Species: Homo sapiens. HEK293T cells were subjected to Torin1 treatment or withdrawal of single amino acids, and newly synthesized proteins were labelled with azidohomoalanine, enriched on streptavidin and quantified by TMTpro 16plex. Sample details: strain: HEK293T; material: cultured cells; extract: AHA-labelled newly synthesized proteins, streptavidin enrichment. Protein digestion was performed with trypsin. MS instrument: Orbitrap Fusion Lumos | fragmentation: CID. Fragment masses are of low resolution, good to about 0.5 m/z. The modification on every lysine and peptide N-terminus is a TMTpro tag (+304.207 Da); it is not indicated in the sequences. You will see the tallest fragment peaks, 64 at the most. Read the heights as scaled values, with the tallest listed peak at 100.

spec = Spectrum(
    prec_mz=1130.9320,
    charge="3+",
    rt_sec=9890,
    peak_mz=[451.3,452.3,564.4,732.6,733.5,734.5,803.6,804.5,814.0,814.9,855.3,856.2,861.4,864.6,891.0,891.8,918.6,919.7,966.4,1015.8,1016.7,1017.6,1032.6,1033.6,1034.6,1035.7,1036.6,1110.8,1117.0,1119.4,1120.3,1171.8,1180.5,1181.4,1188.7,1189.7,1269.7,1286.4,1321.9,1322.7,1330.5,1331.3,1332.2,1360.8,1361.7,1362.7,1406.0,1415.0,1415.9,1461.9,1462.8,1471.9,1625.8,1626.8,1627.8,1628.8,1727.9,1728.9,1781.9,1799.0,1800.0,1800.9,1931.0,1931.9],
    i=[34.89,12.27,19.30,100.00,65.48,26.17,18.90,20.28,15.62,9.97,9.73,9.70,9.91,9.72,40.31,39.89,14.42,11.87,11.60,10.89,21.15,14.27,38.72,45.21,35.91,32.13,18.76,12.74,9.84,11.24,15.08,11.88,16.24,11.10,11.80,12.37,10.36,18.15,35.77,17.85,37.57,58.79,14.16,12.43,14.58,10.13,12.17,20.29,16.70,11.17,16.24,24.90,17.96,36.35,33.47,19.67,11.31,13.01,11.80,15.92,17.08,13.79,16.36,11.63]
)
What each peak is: 732.6 y4 | 891.0 b13-H2O^2+ | 1032.6 y7 | 1330.5 b22^2+ | 1626.8 b11 | 451.3 y1 | 1627.8 b11 M+1 | 564.4 y2 | 803.6 y5 | 1800.0 b13 M+1 | 1180.5 b19^2+ | 1799.0 b13 | 814.0 b11^2+ | 918.6 y6 | 1728.9 b12 M+1 | 1360.8 y11 | 452.3 y1 M+1 | 1188.7 y9 | 1781.9 b13-NH3 | 1727.9 b12 | 1461.9 y12 | 1269.7 b8 | 864.6 b12^2+
Possible sequences:
* IVEFLQ[Deamidated]SFDEITAMTGDGVNDAPALK (prob. 85%)
Monoisotopic mass: 3389.7562 Da | Precursor mass error: +5.3 ppm | Bonds covered: 13 of 25 | Protein: Sarcoplasmic/endoplasmic reticulum calcium ATPase 2 (ATP2A2, P16615)